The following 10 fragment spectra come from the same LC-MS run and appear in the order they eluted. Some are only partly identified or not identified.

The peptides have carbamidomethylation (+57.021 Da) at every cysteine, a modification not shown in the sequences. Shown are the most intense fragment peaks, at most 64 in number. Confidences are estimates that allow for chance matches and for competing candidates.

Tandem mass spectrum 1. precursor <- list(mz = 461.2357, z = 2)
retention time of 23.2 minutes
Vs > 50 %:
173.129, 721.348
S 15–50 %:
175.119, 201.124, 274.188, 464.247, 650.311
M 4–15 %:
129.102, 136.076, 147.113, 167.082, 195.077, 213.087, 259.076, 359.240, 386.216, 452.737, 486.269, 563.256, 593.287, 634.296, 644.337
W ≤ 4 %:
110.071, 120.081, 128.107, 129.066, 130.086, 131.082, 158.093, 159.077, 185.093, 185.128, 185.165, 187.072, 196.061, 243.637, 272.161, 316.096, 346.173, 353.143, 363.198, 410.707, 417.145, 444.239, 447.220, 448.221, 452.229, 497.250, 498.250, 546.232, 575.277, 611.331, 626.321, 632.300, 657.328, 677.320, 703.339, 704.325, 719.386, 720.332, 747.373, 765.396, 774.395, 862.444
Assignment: SLAGETSTR
Match confidence: 0.99
Other possibilities: none in contention
Matched intensity: 65%; Specificity: one end was not made by the enzyme
Identified fragments: 721.348 y7, 173.129 a2, 650.311 y6, 201.124 b2, 464.247 y4, 175.119 y1, 593.287 y5, 703.339 y7-18, 363.198 y3, 129.066 int. AG, 704.325 y7-17, 158.093 y1-17, 159.077 int. GE-28, 632.300 y6-18, 272.161 b3, 346.173 y3-17, 187.072 int. GE, 452.229 precursor-18(2+), 447.220 y4-17, 575.277 y5-18, 185.128 int. LA

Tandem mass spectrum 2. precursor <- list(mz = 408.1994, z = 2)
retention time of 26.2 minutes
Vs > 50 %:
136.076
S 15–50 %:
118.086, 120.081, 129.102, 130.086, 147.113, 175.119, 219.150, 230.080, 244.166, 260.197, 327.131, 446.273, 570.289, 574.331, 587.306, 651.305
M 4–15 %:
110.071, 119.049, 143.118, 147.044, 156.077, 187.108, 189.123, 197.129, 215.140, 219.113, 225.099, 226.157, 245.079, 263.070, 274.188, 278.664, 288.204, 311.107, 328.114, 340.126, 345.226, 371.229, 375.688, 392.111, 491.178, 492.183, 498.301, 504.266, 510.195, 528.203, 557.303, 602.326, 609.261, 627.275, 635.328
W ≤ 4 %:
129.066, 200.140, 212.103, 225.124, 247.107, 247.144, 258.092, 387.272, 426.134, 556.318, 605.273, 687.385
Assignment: no confident match

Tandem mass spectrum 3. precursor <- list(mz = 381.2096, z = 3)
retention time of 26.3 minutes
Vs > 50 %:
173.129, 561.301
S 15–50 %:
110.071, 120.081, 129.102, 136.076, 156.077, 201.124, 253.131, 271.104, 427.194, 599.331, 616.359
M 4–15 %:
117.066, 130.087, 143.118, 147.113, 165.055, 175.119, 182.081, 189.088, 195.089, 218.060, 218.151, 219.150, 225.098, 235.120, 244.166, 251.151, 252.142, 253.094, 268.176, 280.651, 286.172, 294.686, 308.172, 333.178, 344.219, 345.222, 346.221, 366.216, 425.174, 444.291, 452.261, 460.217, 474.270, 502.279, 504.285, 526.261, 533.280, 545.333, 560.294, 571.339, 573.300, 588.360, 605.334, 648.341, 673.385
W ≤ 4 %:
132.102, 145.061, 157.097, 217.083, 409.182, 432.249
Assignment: KRPSFVGVDH
Match confidence: 0.85
Other possibilities: none in contention
Matched intensity: 30%; Specificity: one end was not made by the enzyme
Identified fragments: 156.077 y1, 120.081 immonium F, 427.194 y4, 110.071 immonium H, 271.104 y2, 599.331 b5-17, 616.359 b5, 588.360 a5, 452.261 b4-17, 253.094 y2-18, 526.261 y5, 268.176 b2-17, 409.182 y4-18

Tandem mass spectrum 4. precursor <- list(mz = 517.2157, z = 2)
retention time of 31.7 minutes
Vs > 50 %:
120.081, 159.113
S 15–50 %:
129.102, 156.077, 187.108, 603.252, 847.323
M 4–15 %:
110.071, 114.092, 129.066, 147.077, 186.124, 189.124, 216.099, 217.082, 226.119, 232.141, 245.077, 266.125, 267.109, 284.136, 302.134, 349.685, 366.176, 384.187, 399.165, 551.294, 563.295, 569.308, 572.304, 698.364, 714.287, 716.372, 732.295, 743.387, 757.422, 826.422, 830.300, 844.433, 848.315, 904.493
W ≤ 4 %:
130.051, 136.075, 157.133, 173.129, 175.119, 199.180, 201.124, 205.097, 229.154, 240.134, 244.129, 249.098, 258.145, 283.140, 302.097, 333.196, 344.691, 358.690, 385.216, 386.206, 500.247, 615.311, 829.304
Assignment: SVDEGFDQH
Match confidence: 0.99
Other possibilities: none in contention
Matched intensity: 54%; Specificity: one end was not made by the enzyme
Identified fragments: 159.113 a2, 120.081 immonium F, 847.323 y7, 156.077 y1, 187.108 b2, 603.252 y5, 110.071 immonium H, 267.109 y2-17, 399.165 y3, 732.295 y6, 302.134 b3, 245.077 int. DE, 217.082 int. DE-28, 284.136 y2, 266.125 y2-18, 714.287 y6-18, 830.300 y7-17, 302.097 int. DEG, 205.097 int. GF

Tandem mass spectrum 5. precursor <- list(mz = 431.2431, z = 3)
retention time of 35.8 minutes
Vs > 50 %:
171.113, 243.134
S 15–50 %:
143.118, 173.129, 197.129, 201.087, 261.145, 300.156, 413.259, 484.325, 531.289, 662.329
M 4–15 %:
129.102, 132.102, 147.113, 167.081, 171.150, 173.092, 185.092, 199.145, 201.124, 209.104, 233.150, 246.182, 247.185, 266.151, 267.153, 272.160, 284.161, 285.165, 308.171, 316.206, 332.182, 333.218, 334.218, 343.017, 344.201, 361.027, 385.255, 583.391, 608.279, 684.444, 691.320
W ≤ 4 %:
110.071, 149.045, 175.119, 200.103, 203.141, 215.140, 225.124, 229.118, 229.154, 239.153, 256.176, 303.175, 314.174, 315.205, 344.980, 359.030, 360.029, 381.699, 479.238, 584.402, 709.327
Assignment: AHVNGETVVRPL
Match confidence: 0.90
Other possibilities: none in contention
Matched intensity: 12%; Specificity: one end was not made by the enzyme
Identified fragments: 484.325 y4, 583.391 y5, 209.104 b2, 684.444 y6, 308.171 b3, 385.255 y3, 608.279 b6, 132.102 y1, 691.320 b7-18, 110.071 immonium H, 479.238 b5, 229.154 y2, 709.327 b7

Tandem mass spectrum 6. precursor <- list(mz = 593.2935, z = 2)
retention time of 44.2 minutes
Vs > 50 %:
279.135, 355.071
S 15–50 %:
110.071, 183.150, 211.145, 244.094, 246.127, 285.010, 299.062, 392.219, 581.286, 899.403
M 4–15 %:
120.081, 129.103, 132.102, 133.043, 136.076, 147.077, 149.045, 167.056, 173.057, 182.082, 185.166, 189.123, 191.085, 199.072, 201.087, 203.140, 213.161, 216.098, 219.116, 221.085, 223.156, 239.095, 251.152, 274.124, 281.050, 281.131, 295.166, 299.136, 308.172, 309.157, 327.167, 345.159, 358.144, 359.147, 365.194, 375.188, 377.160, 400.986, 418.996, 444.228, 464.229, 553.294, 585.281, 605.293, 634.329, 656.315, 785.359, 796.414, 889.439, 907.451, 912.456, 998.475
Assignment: CIAVHPTQPY
Match confidence: 0.98
Other possibilities: none in contention
Matched intensity: 32%; Specificity: one end was not made by the enzyme
Identified fragments: 279.135 y2, 246.127 a2, 110.071 immonium H, 581.286 b5, 907.451 b8, 274.124 b2, 182.082 y1, 345.159 b3, 308.172 int. AVH, 133.043 a1, 136.076 immonium Y, 553.294 a5, 327.167 int. PTQ, 605.293 y5, 912.456 y8, 464.229 int. HPTQ, 889.439 b8-18, 309.157 int. PTQ-18, 444.228 b4

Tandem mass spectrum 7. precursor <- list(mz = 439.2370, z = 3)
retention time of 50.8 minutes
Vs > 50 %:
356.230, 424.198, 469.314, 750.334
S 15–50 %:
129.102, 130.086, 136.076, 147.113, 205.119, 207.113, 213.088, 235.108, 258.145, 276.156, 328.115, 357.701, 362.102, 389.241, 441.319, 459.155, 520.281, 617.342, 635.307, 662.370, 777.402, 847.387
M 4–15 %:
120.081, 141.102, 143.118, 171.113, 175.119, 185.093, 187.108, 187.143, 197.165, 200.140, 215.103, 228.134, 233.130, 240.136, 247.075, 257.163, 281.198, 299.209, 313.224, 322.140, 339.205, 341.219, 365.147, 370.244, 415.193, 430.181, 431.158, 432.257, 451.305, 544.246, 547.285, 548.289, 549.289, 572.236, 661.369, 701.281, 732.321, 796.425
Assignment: KAVGLPDDMIEK
Match confidence: 0.99
Other possibilities: none in contention
Matched intensity: 67%; Specificity: one end was not made by the enzyme
Identified fragments: 469.314 b5, 750.334 y6, 356.230 b4, 424.198 y7(2+), 847.387 y7, 129.102 y1-18, 635.307 y5, 328.115 int. PDD, 441.319 a5, 147.113 y1, 258.145 y2-18, 276.156 y2, 459.155 int. PDDM, 213.088 int. PD, 389.241 y3, 520.281 y4, 130.086 y1-17, 362.102 int. DDM, 143.118 int. AV-28, 228.134 int. AVG, 185.093 int. PD-28, 572.236 int. PDDMI, 299.209 b3, 141.102 b3-18(2+), 339.205 b4-17, 281.198 b3-18, 732.321 y6-18, 247.075 int. DM, 200.140 b2, 415.193 y7-18(2+), 701.281 int. PDDMIE, 451.305 b5-18, 171.113 int. AV, 341.219 int. AVGL, 796.425 b8

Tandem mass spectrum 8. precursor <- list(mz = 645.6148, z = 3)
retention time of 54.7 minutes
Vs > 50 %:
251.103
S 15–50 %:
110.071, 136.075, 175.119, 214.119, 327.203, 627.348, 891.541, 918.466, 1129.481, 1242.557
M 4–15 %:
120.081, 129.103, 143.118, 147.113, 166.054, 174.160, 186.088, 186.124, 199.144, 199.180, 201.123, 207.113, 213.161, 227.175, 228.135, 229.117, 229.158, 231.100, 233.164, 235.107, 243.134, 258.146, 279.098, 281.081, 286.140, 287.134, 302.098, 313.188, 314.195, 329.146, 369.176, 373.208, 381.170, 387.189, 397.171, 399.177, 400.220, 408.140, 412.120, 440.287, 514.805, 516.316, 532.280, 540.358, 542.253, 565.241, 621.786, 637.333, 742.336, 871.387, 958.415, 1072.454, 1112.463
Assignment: N(deam)YEDGILGNSEAEHEEK
Match confidence: 0.95
Other possibilities: none in contention
Matched intensity: 40%
Identified fragments: 251.103 a2, 1129.481 y10, 110.071 immonium H, 136.075 immonium Y, 1242.557 y11, 621.786 y11(2+), 279.098 b2, 958.415 y8, 129.103 y1-18, 565.241 y10(2+), 742.336 y6, 871.387 y7, 286.140 int. DGI, 302.098 int. EDG, 147.113 y1, 387.189 y3-18, 542.253 y4, 1072.454 y9, 408.140 b3, 258.146 y2-18

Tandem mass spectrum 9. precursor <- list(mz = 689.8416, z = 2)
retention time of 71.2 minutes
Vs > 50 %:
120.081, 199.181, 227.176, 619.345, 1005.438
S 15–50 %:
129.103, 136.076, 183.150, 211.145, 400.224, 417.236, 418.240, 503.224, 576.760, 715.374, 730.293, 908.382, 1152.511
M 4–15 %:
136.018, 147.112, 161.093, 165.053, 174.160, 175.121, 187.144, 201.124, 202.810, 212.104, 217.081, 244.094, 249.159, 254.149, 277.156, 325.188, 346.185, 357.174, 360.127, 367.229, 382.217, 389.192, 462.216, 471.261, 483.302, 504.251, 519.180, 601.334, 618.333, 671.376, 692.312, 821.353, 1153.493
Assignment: LLFPSETEADEK
Match confidence: 0.99
Other possibilities: none in contention
Matched intensity: 48%; Specificity: one end was not made by the enzyme
Identified fragments: 1005.438 y9, 199.181 a2, 120.081 immonium F, 227.176 b2, 503.224 y9(2+), 908.382 y8, 129.103 y1-18, 1152.511 y10, 576.760 y10(2+), 692.312 y6, 462.216 y4, 821.353 y7, 147.112 y1, 217.081 int. SE

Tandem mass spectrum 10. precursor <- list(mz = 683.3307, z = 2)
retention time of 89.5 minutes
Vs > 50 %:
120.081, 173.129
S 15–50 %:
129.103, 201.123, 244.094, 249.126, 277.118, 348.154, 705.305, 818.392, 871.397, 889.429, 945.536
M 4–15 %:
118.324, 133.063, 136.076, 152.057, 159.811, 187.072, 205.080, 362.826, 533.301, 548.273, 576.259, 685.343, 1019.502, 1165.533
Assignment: SLFEAIEKDQDA
Match confidence: 0.99
Other possibilities: none in contention
Matched intensity: 72%; Specificity: one end was not made by the enzyme
Identified fragments: 120.081 immonium F, 173.129 a2, 201.123 b2, 277.118 int. FE, 818.392 y7, 889.429 y8, 705.305 y6, 348.154 int. FEA, 244.094 int. DQ, 548.273 b5, 187.072 y2-18, 576.259 y5, 1165.533 y10, 205.080 y2

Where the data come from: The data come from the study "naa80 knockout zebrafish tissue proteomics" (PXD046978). Sample: Danio rerio. Zebrafish carrying CRISPR knockout alleles of naa80, the actin N-terminal acetyltransferase, were used to test whether Naa80 acetylates actins in vivo. Skeletal muscle, heart and gut from wild-type, heterozygous and homozygous (two allele) adult fish were analysed by shotgun proteomics to read actin N-terminal acetylation status. The peptides result from digestion with trypsin. Tandem mass spectra were obtained on Orbitrap Exploris 480 by means of HCD fragmentation.